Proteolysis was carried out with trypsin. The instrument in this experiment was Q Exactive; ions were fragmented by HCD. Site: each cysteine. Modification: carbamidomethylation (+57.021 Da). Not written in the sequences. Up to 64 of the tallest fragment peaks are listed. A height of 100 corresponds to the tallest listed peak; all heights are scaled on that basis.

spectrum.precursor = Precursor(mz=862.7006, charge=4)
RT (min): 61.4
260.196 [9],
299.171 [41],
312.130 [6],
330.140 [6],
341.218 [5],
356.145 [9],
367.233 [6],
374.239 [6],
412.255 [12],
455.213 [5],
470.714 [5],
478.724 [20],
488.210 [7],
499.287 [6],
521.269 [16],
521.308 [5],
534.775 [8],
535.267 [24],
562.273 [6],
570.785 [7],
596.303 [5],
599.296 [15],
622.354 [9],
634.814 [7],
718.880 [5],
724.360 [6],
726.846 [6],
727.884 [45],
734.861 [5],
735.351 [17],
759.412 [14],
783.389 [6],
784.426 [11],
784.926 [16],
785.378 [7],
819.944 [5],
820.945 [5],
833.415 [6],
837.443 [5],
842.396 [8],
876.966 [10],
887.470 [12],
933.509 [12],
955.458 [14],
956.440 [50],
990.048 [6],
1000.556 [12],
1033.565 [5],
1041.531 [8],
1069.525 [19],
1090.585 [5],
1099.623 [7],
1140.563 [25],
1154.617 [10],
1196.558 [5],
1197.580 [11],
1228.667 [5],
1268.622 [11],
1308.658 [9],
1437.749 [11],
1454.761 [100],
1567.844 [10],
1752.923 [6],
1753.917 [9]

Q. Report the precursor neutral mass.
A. In daltons, 3446.773, from (m/z − 1.00728) × 4.

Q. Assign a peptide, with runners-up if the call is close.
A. TN(deam)DRPSIGNLAGANSLLNALPEEVIQHTFNLK (probable)

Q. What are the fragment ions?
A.
- y2, 260.196
- y3, 374.239
- y4, 521.308
- y5, 622.354
- y6, 759.412
- y7, 887.470
- y8, 1000.556
- y9, 1099.623
- y10, 1228.667
- y12, 1454.761
- y12^2+, 727.884
- y13, 1567.844
- y13^2+, 784.426
- y14^2+, 819.944
- y15, 1752.923
- y15^2+, 876.966
- y16^2+, 933.509
- y17^2+, 990.048
- y18^2+, 1033.565
- y19^2+, 1090.585
- y21^2+, 1154.617
- y31^4+, 837.443
- b4, 488.210
- b7, 785.378
- b8, 842.396
- b9, 956.440
- b9^2+, 478.724
- b10, 1069.525
- b10^2+, 535.267
- b11, 1140.563
- b11^2+, 570.785
- b12, 1197.580
- b12^2+, 599.296
- b13, 1268.622
- b13^2+, 634.814
- b15^2+, 735.351
- y12-H2O^2+, 718.880
- b11-NH3^2+, 562.273
- a10, 1041.531
- int NLA, 299.171
- int GANS, 330.140
- int LLN, 341.218
- int PEE, 356.145
- int LLNA, 412.255
- int PEEV, 455.213
- y13^2+ iso1, 784.926
- y15 iso1, 1753.917